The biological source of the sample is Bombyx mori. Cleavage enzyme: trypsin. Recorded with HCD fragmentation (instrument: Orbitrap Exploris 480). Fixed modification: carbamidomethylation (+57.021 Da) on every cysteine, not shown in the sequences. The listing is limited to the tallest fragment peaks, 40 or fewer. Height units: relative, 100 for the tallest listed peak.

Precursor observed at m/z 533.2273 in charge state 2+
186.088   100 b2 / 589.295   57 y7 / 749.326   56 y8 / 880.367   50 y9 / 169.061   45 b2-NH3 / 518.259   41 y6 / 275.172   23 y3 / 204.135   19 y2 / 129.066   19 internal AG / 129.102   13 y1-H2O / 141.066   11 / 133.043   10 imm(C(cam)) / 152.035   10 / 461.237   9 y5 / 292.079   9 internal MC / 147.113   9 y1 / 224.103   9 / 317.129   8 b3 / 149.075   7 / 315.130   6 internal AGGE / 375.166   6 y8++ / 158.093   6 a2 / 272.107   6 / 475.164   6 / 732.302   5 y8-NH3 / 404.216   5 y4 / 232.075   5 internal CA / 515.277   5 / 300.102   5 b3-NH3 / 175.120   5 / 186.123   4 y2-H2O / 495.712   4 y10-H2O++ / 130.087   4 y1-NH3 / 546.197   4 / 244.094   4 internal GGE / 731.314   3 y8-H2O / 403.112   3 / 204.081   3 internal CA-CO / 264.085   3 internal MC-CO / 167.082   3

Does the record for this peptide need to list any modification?
No, none.

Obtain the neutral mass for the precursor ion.
Take the m/z, subtract 1.00728, multiply what remains by 2, and you get 1064.440 Da.

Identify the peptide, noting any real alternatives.
GQMCAGGEAGK - almost certain

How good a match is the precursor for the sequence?
Against the calculated m/z of 533.2262, the error is +2.0 ppm.

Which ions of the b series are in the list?
b2 and b3.

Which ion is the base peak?
m/z 186.088 represents b2, namely the first 2 residues (GQ), charge 1+.

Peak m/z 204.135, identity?
The signal at m/z 204.135 is annotated y2: the last 2 residues (GK), charge 1+.